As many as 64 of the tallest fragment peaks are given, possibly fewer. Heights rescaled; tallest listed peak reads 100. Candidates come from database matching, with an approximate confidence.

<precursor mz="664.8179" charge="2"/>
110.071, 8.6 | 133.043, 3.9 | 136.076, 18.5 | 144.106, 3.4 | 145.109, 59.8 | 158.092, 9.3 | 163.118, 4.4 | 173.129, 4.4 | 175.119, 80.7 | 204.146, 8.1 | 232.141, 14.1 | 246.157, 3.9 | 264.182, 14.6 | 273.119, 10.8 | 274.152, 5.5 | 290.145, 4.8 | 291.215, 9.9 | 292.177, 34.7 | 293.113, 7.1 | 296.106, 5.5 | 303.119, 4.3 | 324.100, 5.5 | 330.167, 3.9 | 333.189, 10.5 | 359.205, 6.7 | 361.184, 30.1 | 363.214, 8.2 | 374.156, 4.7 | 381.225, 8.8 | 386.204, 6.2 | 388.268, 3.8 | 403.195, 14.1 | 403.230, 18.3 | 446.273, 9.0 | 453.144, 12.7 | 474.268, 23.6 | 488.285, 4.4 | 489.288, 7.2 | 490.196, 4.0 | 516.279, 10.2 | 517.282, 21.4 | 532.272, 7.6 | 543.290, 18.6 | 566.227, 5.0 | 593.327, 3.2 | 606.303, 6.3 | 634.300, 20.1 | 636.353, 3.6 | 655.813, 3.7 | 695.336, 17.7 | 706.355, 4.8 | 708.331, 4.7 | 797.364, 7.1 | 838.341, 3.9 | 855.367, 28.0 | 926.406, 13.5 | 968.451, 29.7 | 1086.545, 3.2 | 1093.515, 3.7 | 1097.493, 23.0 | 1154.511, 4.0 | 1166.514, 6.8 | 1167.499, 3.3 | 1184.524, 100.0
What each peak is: 175.12: y1 +R, 290.15: y2 +D, 403.23: y3 +L, 532.27: y4 +E, 695.34: y5 +Y, 855.37: y6 +C[Carbamidomethyl], 968.45: y7 +L, 1097.49: y8 +E, 232.14: b1 +[iTRAQ4plex]-S, 361.18: b2 +E, 474.27: b3 +L, 634.30: b4 +C[Carbamidomethyl], 797.36: b5 +Y, 926.41: b6 +E, 1154.51: b8 +LD, 158.09: y1-NH3, 273.12: y2-NH3, 386.20: y3-NH3, 838.34: y6-NH3, 204.15: a1, 333.19: a2, 446.27: a3, 606.30: a4, 655.81: precursor-H2O++, 293.11: internal YE, 296.11: internal C[Carbamidomethyl]Y-CO, 324.10: internal C[Carbamidomethyl]Y, 453.14: internal C[Carbamidomethyl]YE, 566.23: internal ELC[Carbamidomethyl]Y, 133.04: imm. C(cam), 136.08: imm. Y, 145.11: tag ion
Candidate: [iTRAQ4plex]-SELC[Carbamidomethyl]YELDR
Chance of being right: 0.99
Modified residues: an iTRAQ 4-plex tag on the N-terminus and carbamidomethylation on C4
Elemental formula: C53[13C]3H89N14[15N]O20S
Calculated mass: 1327.6200 Da
Error: +0.9 ppm
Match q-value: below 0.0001
Protein's organism: Mus musculus

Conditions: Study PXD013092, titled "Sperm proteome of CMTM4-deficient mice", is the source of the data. Taxonomy: Mus musculus. Sample conditions: material: sperm; itraq mix: Cmtm4 knockout and wild type. Enzymatic digestion was performed using trypsin. The measurements were made on Q Exactive.